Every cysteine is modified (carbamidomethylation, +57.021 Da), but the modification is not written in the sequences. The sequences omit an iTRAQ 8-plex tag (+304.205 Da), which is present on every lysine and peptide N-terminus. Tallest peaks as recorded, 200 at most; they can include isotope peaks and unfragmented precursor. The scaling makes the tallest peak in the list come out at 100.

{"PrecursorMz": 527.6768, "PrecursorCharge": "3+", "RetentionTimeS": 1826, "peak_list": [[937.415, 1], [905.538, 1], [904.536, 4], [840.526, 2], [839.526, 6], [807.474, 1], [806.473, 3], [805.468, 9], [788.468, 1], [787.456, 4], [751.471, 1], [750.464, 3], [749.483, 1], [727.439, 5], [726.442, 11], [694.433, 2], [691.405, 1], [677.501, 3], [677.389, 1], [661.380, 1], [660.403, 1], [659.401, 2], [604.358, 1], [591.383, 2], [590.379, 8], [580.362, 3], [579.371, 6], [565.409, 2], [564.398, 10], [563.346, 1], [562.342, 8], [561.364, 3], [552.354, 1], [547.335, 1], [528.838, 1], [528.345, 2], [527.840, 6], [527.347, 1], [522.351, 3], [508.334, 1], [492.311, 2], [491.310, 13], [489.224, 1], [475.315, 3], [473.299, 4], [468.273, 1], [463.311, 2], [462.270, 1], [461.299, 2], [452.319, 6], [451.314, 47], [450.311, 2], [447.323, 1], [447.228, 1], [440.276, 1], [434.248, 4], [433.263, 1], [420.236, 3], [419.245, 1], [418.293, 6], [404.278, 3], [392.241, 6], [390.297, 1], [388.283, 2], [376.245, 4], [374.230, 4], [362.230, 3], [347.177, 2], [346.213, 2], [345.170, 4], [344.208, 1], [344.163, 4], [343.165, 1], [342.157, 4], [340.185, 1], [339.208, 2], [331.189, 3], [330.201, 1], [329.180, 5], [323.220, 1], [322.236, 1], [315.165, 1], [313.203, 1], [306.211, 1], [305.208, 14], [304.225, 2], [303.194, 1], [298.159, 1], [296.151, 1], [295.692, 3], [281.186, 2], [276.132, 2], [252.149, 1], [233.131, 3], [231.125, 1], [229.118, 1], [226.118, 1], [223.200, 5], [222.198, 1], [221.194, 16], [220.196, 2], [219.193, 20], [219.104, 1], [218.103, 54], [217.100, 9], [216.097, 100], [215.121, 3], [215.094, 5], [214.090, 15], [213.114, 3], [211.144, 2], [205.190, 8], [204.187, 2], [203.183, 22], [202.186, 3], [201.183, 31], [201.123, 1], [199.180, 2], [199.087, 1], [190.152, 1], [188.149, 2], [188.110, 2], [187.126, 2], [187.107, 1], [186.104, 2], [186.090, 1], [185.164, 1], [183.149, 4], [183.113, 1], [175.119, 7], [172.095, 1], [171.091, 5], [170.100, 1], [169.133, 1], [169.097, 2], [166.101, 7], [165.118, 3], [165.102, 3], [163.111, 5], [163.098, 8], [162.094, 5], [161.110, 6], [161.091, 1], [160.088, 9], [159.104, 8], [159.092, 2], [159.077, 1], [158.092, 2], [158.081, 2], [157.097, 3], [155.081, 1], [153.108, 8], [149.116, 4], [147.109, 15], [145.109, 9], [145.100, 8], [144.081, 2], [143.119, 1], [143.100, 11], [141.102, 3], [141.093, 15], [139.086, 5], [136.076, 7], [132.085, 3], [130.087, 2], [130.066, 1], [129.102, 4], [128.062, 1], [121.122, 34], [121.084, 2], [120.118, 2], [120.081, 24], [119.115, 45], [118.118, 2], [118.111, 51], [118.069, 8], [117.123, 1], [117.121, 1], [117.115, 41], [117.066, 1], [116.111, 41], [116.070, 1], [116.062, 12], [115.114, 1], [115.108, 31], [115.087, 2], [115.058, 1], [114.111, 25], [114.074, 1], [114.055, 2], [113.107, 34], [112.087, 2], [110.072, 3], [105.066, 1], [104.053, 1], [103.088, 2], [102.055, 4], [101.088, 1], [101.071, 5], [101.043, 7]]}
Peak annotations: 451.31 [y1+ +K] | 564.40 [y2+ +L] | 392.24 [b1+ +S] | 491.31 [b2+ +V] | 590.38 [b3+ +V] | 805.47 [b5+ +SQ] | 904.54 [b6+ +V] | 473.30 [b2-H2O+] | 659.40 [b4-H2O+] | 787.46 [b5-H2O+] | 463.31 [a2+] | 101.07 [imm(Q)] | 305.21 [cleaved tag] | 113.11 [tag reporter] | 114.11 [tag reporter] | 115.11 [tag reporter] | 115.11 [tag reporter] | 116.11 [tag reporter] | 117.12 [tag reporter] | 117.12 [tag reporter] | 118.11 [tag reporter] | 118.12 [tag reporter] | 119.12 [tag reporter] | 120.12 [tag reporter] | 121.12 [tag reporter] | 306.21 [cleaved tag isotope] | 452.32 [y1+ isotope] | 492.31 [b2+ isotope] | 591.38 [b3+ isotope] | 660.40 [b4-H2O+ isotope] | 806.47 [b5+ isotope] | 807.47 [b5+ 2nd isotope] | 905.54 [b6+ isotope]
Peptide call: SVVSQVILK
Confidence in the match: very likely, 90%
Could also be: none
Modified residues: only the fixed ones | Theoretical neutral mass: 1580.0123 Da | Matched intensity: 37% | Backbone bonds with an ion: 7 of 8 | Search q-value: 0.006 | Source protein: Allophycocyanin-B (apcD, B0JUJ7) | Residues: 2-10 | Taxon: Microcystis aeruginosa | Neutral mass: 1580.009 Da | Residues the ladder does not order: S4-Q5

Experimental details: Sampled organism(s): Microcystis aeruginosa. Recorded for this sample: strain: FACHB-905; material: cells; medium: BG-11 with varied phosphorus; time: 7 days; mixed conditions: phosphorus 5.4 mg/L (2 replicates), 0.054 mg/L (3 replicates), 0 mg/L (3 replicates); fraction: SCX fraction 9. The proteins had been digested by trypsin. Fragmentation was carried out by HCD, with Q Exactive HF as the instrument.